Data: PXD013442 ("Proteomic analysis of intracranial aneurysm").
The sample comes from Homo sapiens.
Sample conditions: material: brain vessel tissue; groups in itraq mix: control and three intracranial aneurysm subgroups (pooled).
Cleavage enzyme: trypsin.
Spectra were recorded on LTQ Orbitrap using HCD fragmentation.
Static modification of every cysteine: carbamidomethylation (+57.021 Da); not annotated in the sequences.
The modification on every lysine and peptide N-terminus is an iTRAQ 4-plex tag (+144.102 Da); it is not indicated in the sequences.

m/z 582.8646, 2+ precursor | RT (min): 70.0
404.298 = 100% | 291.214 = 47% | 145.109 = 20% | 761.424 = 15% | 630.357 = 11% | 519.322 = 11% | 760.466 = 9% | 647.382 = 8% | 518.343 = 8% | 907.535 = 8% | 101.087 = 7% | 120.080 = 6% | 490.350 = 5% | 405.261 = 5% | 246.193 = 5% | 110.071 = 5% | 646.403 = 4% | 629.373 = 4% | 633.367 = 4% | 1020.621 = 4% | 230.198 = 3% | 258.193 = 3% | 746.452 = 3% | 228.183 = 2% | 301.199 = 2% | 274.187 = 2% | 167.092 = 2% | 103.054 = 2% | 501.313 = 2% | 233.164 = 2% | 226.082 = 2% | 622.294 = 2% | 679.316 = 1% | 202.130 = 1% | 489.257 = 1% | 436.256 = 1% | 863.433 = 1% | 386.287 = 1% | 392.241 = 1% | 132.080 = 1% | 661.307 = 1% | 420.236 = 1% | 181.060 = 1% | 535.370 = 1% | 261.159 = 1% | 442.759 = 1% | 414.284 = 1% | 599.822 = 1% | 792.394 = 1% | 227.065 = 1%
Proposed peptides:
1) IFLQDIK - 99%
Mods: only the fixed ones
Molecular formula: C50[13C]6H93N11[15N]2O13
Calculated monoisotopic mass: 1163.7158 Da
Mass error: -1.0 ppm
Explained intensity: 83%
Cleavages seen: 6 of 6
Organism: Homo sapiens
Peaks accounted for:
120.080: immonium F
145.109: cleaved tag
230.198: a1
233.164: internal FL-CO
258.193: b1
261.159: internal FL
274.187: y1-NH3
291.214: y1
386.287: y2-H2O
404.298: y2
405.261: b2
490.350: a3
501.313: y3-H2O
518.343: b3
519.322: y3
629.373: b4-NH3
630.357: y4-NH3
646.403: b4
647.382: y4
760.466: y5
761.424: b5
907.535: y6